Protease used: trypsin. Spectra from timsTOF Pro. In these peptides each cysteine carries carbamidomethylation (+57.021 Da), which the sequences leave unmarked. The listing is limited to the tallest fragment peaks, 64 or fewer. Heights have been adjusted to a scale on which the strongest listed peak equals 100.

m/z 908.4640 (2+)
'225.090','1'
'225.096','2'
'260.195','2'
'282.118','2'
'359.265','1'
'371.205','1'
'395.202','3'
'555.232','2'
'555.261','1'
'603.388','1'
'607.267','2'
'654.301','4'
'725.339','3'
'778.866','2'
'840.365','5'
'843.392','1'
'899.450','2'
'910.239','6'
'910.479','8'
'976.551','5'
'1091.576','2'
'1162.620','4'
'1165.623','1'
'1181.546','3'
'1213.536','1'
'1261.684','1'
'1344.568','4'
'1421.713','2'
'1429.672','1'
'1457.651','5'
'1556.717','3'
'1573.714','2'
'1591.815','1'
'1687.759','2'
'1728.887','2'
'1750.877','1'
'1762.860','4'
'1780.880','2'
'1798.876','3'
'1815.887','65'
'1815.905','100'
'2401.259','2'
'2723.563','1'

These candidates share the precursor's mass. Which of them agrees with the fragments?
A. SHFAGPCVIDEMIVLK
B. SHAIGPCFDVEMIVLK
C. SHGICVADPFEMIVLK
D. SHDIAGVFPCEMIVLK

(C)
Totals of matched b and y ions: 12 for A, 12 for B, 23 for C and 12 for D.

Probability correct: 99%
Matched peaks:
mz,ion
1815.91,p
840.37,b8
1457.65,b13
976.55,y8
1344.57,b12
654.30,b6
1162.62,y10
395.20,b4
1556.72,b14
725.34,b7
1091.58,y9
778.87,b14 2+
282.12,b3
607.27,b11 2+
555.23,b5
1728.89,y15
1421.71,y12
899.45,p-H2O 2+
260.20,y2
225.10,b2
1261.68,y11
359.27,y3
603.39,y5
1213.54,b11
1591.82,y14